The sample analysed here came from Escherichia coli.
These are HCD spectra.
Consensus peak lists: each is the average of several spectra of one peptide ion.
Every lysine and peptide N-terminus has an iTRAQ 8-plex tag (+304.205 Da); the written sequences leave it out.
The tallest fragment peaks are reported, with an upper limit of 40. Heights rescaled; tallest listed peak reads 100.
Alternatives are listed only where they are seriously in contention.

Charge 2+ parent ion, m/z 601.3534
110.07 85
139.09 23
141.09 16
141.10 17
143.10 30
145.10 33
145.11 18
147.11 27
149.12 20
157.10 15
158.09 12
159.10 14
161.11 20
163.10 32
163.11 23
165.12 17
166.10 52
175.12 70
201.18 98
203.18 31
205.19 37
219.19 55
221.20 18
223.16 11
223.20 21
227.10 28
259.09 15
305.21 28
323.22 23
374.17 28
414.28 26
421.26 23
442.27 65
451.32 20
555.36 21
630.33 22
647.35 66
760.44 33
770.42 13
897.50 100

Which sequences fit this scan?
1. HIPEFVR: 99%

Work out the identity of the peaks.
imm H: 110.07
y1-NH3+: 158.09
y1+: 175.12
tag ion: 305.21
int. PEF: 374.17
a1+: 414.28
y3+: 421.26
b1+: 442.27
b2+: 555.36
y5-NH3+: 630.33
y5+: 647.35
y6+: 760.44

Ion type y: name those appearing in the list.
y1, y3, y5 and y6.

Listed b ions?
b1 and b2.

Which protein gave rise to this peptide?
Citrate synthase (gltA, P0ABH7), residues 284 to 290.

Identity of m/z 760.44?
Ion y6+ is the peak at m/z 760.44: the last 6 residues (IPEFVR), charge 1+.